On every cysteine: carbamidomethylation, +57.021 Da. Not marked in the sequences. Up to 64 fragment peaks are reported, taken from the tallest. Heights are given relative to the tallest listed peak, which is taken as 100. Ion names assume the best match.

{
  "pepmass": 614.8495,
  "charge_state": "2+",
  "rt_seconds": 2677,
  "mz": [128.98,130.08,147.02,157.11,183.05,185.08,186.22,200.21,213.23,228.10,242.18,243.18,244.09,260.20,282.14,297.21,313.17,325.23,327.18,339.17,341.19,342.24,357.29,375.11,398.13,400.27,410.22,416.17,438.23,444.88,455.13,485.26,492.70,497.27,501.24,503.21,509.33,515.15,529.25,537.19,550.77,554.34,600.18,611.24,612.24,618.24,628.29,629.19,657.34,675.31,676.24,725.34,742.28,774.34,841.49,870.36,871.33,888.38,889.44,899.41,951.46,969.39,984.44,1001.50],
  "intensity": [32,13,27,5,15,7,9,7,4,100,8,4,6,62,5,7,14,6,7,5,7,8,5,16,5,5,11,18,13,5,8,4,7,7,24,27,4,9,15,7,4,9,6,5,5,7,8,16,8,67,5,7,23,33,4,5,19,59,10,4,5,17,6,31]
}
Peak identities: 147.02 (y1 +K), 260.20 (y2 +L), 375.11 (y3 +D), 503.21 (y4 +K), 618.24 (y5 +D), 675.31 (y6 +G), 774.34 (y7 +V), 888.38 (y8 +N), 1001.50 (y9 +L), 501.24 (y9++), 550.77 (y10++ +V), 128.98 (b2 +AG), 228.10 (b3 +V), 341.19 (b4 +L), 455.13 (b5 +N), 554.34 (b6 +V), 611.24 (b7 +G), 969.39 (b10 +DKD), 242.18 (y2-H2O), 600.18 (y5-H2O), 657.34 (y6-H2O), 870.36 (y8-H2O), 871.33 (y8-NH3), 984.44 (y9-NH3), 438.23 (b5-NH3), 537.19 (b6-NH3), 951.46 (b10-H2O), 200.21 (a3), 313.17 (a4), 676.24 (y6 M+1), 889.44 (y8 M+1)
Leading candidate: AGVLNVGDKDLK
Assignment confidence: 99%
Mods: none; Monoisotopic mass: 1227.6823 Da; Mass error: +1.7 ppm; Intensity explained: 71%; Cleavages seen: 10 of 11; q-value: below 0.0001; Measured neutral mass: 1227.684 Da; Residues whose order the peaks leave open: A1-G2

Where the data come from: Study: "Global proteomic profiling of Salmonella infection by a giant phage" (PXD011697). Sample from Salmonella phage SPN3US. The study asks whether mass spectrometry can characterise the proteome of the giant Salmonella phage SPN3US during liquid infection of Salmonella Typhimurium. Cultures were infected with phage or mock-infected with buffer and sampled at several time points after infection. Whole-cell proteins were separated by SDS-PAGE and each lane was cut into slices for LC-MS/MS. Digestion was done with trypsin. For these measurements the instrument was Orbitrap Fusion Lumos. Low-resolution MS/MS; allow 0.5 m/z on fragment masses.